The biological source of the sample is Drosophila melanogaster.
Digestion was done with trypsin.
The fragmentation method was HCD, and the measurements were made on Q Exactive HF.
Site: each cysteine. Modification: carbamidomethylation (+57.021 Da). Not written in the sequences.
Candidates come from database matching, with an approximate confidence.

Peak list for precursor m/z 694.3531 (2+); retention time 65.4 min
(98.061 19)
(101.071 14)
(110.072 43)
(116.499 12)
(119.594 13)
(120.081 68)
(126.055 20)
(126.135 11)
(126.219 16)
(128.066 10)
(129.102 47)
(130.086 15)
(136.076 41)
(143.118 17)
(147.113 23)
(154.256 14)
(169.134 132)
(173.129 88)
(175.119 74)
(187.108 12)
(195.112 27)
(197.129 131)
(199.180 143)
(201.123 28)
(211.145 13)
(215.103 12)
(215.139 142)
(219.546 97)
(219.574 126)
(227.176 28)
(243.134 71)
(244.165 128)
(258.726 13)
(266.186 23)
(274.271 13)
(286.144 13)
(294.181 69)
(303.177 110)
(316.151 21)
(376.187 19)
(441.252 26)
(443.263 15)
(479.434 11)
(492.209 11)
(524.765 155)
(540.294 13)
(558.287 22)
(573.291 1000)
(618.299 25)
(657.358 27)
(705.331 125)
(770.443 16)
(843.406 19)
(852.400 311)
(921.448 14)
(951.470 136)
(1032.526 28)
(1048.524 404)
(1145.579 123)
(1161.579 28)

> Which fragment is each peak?
101.07 imm. Q
120.08 imm. F
169.13 int. PV-CO
175.12 y1
195.11 int. PP
197.13 int. PV
211.15 int. LP
215.14 a2
243.13 b2
294.18 int. PPV
303.18 y2
441.25 int. PPVF
524.77 y8²⁺
573.29 y9²⁺
618.30 y4
705.33 y5
852.40 y6
951.47 y7
1048.52 y8
1145.58 y9

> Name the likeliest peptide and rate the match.
ELPPVFSWEQR - very strong, 99%

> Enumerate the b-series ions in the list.
b2.

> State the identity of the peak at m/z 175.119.
The ion observed at m/z 175.119 is y1. It represents the last residue (R), charge 1+.